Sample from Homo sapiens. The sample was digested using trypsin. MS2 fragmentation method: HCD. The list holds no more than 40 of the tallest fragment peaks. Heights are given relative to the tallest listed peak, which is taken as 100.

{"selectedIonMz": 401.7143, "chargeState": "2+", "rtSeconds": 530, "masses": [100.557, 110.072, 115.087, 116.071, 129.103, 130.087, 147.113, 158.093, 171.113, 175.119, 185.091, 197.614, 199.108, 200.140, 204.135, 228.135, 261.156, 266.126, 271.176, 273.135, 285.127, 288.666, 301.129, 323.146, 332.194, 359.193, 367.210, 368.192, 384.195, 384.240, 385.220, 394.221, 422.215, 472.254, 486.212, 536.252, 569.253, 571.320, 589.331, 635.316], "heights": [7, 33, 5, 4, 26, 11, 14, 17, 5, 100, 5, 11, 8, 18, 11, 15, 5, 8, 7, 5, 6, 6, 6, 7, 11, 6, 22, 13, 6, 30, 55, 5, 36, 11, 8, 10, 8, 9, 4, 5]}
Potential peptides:
1. HYANIGK	80%
Observed mass: 801.414 Da
Fragment ions: Imm-H at 110.072, y(1)-H2O+ at 129.103, y(1)+ at 147.113, y(2)+ at 204.135, y(1)-NH3+ at 130.087, b(4)+ at 486.212, b(2)+ at 301.129, a(2)+ at 273.135